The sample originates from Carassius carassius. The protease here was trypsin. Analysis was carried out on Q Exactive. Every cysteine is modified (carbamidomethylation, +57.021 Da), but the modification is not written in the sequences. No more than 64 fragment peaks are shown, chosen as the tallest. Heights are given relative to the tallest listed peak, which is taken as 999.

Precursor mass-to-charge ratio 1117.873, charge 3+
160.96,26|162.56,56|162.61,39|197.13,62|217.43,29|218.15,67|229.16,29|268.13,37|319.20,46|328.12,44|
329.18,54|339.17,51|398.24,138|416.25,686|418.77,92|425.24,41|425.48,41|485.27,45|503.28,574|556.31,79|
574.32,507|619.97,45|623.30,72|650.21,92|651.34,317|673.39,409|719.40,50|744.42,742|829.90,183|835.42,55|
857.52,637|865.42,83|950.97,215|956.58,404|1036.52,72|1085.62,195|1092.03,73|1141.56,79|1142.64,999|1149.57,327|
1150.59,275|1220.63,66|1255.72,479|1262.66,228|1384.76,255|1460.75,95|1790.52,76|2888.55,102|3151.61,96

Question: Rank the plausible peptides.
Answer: LTALHDPSGSGLLS(+79.97)EES(+79.97)IELGEVLAVASPTAK
Chance of being right: 98%
Alternatives: none in contention

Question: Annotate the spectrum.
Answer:
| m/z | ion |
|---|---|
| 218.15 | y2 |
| 319.20 | y3 |
| 416.25 | y4 |
| 503.28 | y5 |
| 574.32 | y6 |
| 673.39 | y7 |
| 744.42 | y8 |
| 857.52 | y9 |
| 956.58 | y10 |
| 1085.62 | y11 |
| 1142.64 | y12 |
| 1255.72 | y13 |
| 1384.76 | y14 |
| 651.34 | b6 |
| 835.42 | b8 |
| 1036.52 | b11 |
| 1149.57 | b12 |
| 1262.66 | b13 |
| 398.24 | y4-18 |
| 485.27 | y5-18 |
| 556.31 | y6-18 |
| 197.13 | b2-18 |
| 1460.75 | b15-98 |
| 329.18 | int. AVAS |

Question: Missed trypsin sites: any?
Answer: The peptide contains none.

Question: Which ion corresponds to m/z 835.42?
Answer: Identity of m/z 835.42: b8 - the first 8 residues (LTALHDPS), charge 1+.